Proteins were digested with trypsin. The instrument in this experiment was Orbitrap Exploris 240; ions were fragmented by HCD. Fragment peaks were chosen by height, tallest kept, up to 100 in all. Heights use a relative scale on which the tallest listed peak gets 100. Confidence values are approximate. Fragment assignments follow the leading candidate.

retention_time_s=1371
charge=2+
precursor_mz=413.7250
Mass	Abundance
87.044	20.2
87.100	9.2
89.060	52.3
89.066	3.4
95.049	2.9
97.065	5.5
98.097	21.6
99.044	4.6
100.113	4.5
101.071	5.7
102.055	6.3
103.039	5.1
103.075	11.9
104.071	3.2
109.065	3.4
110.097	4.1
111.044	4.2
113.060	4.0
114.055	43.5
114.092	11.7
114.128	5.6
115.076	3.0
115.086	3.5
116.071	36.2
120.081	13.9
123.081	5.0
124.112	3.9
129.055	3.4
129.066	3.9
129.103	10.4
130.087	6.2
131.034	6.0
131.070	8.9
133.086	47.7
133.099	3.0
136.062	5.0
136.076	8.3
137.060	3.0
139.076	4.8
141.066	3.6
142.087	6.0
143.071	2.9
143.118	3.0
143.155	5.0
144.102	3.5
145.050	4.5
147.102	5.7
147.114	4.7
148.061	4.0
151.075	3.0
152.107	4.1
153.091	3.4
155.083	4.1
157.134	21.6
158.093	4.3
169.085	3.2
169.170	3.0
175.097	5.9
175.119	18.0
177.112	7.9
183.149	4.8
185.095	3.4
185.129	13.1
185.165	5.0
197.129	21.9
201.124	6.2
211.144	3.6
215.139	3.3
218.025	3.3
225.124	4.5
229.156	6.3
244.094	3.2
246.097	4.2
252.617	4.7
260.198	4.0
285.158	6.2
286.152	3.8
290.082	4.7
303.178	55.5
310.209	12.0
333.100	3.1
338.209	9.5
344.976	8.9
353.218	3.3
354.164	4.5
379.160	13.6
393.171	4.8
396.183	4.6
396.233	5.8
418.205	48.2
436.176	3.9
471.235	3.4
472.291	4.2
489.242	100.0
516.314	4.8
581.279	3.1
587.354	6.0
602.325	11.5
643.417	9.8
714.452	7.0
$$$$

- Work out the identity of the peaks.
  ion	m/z
y_1	175.119
y_3	303.178
y_4	418.205
y_5	489.242
y_6	602.325
b_2	225.124
b_3	338.209
y_1-NH3	158.093
y_3-NH3	286.152
y_5-H2O	471.235
a_2	197.129
a_3	310.209
int(ADG)	244.094
imm. Q	101.071

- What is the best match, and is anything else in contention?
  1. [Gln->pyro-Glu]-QLIADGAR [confident]

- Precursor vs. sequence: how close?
  Calculated m/z: 413.7245; error: +1.2 ppm.

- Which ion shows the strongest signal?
  m/z 489.242 is labelled y_5, which refers to the last 5 residues (ADGAR), charge 1+.

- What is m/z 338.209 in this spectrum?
  m/z 338.209, ion b_3, the first 3 residues (QLI), charge 1+.

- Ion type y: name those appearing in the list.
  y1, y3, y4, y5 and y6.